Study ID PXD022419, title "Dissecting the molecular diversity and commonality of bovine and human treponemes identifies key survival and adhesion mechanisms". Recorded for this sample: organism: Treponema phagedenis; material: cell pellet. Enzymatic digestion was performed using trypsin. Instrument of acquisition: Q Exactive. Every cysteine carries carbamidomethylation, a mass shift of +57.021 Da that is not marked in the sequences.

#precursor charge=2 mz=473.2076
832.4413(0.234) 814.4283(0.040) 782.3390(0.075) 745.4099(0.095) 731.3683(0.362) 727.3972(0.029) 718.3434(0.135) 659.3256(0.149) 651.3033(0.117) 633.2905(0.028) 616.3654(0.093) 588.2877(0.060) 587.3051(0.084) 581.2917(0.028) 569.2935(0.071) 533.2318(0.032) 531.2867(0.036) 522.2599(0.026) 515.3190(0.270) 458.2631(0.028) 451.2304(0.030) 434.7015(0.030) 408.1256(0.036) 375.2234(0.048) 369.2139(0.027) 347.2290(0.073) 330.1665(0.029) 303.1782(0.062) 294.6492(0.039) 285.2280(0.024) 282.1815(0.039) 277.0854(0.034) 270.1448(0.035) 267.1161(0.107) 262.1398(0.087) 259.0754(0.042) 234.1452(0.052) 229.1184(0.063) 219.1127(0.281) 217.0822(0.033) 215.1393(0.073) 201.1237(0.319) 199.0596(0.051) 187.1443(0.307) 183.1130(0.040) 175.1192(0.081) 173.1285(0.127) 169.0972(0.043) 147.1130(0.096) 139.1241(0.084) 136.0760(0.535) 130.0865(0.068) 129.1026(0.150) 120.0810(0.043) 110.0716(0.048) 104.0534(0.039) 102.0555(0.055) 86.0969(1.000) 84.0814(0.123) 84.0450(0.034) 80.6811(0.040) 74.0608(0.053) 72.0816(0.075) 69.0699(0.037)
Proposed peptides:
1) YMEM[Oxidation]IDK (high, 99%)
Monoisotopic mass: 944.3983 Da
Explained intensity: 43%
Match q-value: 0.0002
Source protein: Cytoplasmic filament protein A (cfpA, Q9RR47)
Order not shown by the fragments: none
Interpreted peaks: 86.0969 [imm(L/I)]; 136.0760 [imm(Y)]; 129.1026 [y_1-H2O+]; 718.3434 [y_6-CH4SO+]; 84.0814 [imm(K-NH3)]; 651.3033 [y_5+]; 267.1161 [a_2+]; 147.1130 [y_1+]; 262.1398 [y_2+]; 587.3051 [y_5-CH4SO+]; 782.3390 [y_6+]; 130.0865 [y_1-NH3+]; 102.0555 [imm(E)]; 375.2234 [y_3+]; 104.0534 [imm(M)]; 408.1256 [internal MEM[Oxidation]]; 84.0450 [imm(E-H2O)]; 633.2905 [y_5-H2O+]; 458.2631 [y_4-CH4SO+]; 522.2599 [y_4+]
Probable co-eluting peptide: ISETPALSK (2+, m/z 473.27): 201.1237 [b_2+]; 234.1452 [y_2+]; 330.1665 [b_3+]; 347.2290 [y_3+]; 515.3190 [y_5+]; 616.3654 [y_6+]; 745.4099 [y_7+]; 832.4413 [y_8+]